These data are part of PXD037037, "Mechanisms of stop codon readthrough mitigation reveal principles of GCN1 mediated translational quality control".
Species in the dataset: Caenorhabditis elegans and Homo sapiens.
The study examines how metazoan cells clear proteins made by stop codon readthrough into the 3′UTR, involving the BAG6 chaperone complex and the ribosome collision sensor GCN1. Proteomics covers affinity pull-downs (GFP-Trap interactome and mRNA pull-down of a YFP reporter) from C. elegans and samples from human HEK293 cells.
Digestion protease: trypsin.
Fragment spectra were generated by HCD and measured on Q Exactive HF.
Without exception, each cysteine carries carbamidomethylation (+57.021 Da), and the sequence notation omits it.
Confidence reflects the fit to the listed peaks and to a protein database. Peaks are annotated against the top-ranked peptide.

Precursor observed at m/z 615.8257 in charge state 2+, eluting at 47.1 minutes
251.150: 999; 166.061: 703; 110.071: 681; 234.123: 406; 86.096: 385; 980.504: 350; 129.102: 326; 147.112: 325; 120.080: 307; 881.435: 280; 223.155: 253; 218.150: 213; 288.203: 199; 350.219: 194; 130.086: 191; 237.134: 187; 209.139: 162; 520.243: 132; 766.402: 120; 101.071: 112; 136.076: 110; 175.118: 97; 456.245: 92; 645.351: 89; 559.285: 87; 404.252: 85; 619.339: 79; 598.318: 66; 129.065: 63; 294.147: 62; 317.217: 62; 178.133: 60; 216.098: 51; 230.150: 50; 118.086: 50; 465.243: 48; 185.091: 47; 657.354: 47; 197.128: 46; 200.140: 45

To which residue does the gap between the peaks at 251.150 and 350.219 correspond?
For a gap of 99.069, the match is valine (V), with residue mass 99.068.

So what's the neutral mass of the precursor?
1229.637 Da. Working: subtract the proton mass 1.00728 from the m/z, then multiply by 2.

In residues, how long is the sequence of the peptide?
The peptide has 11 residues.

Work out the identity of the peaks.
251.15 (b2), 110.07 (H immonium), 86.10 (L/I immonium), 980.50 (y9), 129.10 (y1-18), 147.11 (y1), 120.08 (F immonium), 881.44 (y8), 223.16 (a2), 218.15 (y2), 350.22 (b3), 130.09 (y1-17), 237.13 (internal HV), 209.14 (internal HV-28), 766.40 (y7), 101.07 (Q immonium), 559.29 (y10^2+), 404.25 (y4), 619.34 (y6), 317.22 (y3), 216.10 (internal SQ), 465.24 (b4), 200.14 (y2-18)

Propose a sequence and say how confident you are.
IHVDFSQSVAK, probability 99%

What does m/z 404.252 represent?
The signal at m/z 404.252 corresponds to y4, namely the last 4 residues (SVAK), charge 1+.

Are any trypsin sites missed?
The peptide contains none.

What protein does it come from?
Peptidyl-prolyl cis-trans isomerase-like 4 (PPIL4, Q8WUA2, Homo sapiens), residues 311 to 321.

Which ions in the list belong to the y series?
y1, y2, y3, y4, y6, y7, y8, y9 and y10.